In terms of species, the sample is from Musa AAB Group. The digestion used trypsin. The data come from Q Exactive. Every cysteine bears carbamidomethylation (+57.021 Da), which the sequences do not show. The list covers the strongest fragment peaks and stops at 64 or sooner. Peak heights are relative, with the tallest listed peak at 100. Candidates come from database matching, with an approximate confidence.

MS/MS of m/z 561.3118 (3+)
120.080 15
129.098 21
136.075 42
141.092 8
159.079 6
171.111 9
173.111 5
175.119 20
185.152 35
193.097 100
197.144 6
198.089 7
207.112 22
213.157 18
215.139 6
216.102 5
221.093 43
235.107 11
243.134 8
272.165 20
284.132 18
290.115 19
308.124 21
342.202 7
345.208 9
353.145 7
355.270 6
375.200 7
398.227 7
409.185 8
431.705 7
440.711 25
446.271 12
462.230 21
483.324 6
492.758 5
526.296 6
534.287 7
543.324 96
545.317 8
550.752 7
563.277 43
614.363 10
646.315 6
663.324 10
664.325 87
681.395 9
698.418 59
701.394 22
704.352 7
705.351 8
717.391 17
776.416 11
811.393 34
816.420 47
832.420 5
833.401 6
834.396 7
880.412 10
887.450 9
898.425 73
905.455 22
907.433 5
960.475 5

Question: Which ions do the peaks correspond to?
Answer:
- 543.324: y5
- 698.418: b7
- 816.420: y8
- 701.394: y7
- 175.119: y1
- 272.165: y5^2
- 446.271: y4
- 614.363: y6
- 887.450: y9
- 681.395: b7-17
- 526.296: y5-17
- 483.324: b5
- 355.270: b3
- 492.758: y10^2

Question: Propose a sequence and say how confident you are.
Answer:
1. KIIGATNPADSAPGTIR (99%)
Probably co-isolated: GYSFTTSAER [z=2] - b2 221.093, b3 308.124, y3 375.200, y4 462.230, y5 563.277, y6 664.325, y7 811.393, y8 898.425